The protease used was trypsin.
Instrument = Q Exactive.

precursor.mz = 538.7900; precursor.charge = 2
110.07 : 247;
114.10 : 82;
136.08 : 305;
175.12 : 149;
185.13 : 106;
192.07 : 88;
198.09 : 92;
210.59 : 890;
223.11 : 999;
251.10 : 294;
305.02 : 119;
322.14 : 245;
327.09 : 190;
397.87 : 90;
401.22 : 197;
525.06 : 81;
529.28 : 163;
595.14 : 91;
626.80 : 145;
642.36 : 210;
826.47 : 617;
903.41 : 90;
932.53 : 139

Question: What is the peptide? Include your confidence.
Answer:
- SYALIQPER [99%]

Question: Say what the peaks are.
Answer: Imm-Y 136.08 | y1 175.12 | internal AL 185.13 | a2 223.11 | b2 251.10 | b3 322.14 | y3 401.22 | y4 529.28 | y5 642.36 | y7 826.47